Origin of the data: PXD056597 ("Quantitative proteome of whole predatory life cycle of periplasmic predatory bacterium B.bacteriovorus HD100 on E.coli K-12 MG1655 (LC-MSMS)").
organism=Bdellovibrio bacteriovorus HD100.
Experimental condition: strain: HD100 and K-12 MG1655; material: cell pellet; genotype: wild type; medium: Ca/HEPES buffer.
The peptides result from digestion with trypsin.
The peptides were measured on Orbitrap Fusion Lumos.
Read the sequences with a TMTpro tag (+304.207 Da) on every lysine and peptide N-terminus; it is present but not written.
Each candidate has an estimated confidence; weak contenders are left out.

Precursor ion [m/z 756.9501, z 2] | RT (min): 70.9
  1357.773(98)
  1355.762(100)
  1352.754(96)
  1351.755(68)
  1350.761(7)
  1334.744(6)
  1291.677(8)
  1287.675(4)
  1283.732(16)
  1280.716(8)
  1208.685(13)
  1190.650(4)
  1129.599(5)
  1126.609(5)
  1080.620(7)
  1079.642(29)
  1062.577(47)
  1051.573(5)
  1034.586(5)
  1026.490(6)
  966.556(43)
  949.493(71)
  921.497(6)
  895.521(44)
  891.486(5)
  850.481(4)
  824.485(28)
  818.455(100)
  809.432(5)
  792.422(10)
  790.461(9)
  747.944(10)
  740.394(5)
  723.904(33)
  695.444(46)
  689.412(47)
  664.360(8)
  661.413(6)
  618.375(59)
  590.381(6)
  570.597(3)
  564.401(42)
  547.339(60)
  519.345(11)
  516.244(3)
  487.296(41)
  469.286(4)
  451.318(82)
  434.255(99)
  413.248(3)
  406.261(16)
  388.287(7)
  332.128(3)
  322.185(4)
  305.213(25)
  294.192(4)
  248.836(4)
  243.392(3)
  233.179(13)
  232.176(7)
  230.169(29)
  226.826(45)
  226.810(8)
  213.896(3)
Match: EIAAEMLK
Reliability: confident, 99%
Theoretical neutral mass: 1511.8878 Da
Precursor error: -1.5 ppm
Bonds covered: 7 of 7
From protein: ABC-type dipeptide transport system, ATPase component (dppD, Q6MNM5)
Residues: 433-440
Species: Bdellovibrio bacteriovorus
Precursor neutral mass: 1511.886 Da
Order not fixed by the main ion series: none
Fragment matches: b_5 at 818.46, b_1 at 434.26, y_1 at 451.32, b_6 at 949.49, b_2 at 547.34, b_3 at 618.38, b_7 at 1062.58, b_4 at 689.41, y_3 at 695.44, y_5 at 895.52, y_6 at 966.56, y_2 at 564.40, y_7 at 1079.64, y_4 at 824.49, whole tag at 305.21, a_1 at 406.26, a_2 at 519.35, prec-H2O²⁺ at 747.94, a_5 at 790.46, a_6 at 921.50, a_4 at 661.41, a_3 at 590.38, a_7 at 1034.59, int. AEM at 332.13